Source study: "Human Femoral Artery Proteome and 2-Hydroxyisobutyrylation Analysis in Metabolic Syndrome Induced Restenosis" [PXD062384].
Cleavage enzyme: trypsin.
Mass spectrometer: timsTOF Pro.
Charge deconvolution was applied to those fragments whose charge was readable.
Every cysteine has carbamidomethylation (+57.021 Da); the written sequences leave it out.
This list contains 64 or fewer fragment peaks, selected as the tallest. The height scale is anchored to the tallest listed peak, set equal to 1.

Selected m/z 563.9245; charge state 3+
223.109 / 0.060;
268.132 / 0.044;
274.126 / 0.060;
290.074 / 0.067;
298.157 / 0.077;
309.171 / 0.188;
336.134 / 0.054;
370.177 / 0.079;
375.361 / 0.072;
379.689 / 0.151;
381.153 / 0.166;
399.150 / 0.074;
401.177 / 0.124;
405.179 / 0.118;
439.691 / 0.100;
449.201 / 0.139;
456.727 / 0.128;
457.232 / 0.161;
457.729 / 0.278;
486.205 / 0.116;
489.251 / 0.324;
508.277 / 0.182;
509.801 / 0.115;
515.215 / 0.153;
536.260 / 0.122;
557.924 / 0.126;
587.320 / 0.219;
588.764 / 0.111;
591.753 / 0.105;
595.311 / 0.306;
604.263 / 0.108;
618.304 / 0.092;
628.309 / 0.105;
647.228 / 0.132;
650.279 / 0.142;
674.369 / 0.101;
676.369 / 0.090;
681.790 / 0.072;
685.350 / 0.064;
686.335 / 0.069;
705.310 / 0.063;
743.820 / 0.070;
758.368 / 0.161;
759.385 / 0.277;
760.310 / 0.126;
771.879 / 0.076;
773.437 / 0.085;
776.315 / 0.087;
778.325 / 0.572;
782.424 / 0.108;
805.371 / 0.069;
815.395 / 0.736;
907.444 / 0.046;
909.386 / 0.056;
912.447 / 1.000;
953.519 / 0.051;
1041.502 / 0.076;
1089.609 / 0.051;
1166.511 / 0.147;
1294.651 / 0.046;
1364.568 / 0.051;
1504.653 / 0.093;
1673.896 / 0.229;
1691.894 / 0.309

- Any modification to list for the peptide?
  No, nothing to report.

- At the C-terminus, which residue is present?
  K (lysine).

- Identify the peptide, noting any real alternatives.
  CSKICEPGYSPTYK
Match confidence: high, 99%

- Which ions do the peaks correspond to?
  298.157 = y5++, 379.689 = y6++, 381.153 = b6-NH3++, 405.179 = internal-PGYS, 449.201 = internal-YSPT, 456.727 = y8++, 489.251 = b4, 508.277 = y4, 557.924 = prec-H2O+++, 591.753 = b10++, 595.311 = y5, 681.790 = b12-H2O++, 758.368 = y6, 760.310 = b6-H2O, 778.325 = b6, 815.395 = y7, 912.447 = y8, 1041.502 = y9

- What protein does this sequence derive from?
  Cathepsin B (CTSB, P07858), residues 207 to 220.

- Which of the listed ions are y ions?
  y4, y5, y6, y7, y8 and y9.

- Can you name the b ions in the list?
  b4, b6 and b10.